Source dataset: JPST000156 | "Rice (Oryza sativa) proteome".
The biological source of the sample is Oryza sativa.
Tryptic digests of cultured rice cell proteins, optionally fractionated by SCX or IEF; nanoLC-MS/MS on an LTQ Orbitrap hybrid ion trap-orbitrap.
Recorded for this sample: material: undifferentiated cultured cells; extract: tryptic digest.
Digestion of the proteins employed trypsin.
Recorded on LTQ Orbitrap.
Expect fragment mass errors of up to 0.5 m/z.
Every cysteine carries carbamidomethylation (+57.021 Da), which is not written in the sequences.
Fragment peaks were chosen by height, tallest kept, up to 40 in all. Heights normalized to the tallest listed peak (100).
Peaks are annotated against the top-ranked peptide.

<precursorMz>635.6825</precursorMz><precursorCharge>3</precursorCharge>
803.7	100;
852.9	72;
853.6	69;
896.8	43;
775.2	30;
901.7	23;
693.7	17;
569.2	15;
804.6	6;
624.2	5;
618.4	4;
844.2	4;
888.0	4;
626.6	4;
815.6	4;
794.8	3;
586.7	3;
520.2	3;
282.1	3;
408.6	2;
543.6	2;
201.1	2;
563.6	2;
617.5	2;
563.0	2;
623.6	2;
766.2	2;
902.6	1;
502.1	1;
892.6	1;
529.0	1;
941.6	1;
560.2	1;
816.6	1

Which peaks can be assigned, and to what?
201.1 → b_2
282.1 → b_3-H2O
408.6 → y_7^2+
520.2 → b_5
569.2 → y_15^3+
586.7 → y_10^2+
693.7 → y_12^2+
775.2 → y_13^2+
803.7 → y_14^2+
815.6 → y_7
816.6 → y_7 13C
844.2 → y_15-H2O^2+
852.9 → y_15^2+
896.8 → y_16^2+

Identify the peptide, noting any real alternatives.
LSVGYTLDQIPNDITKK (prob. 0.99)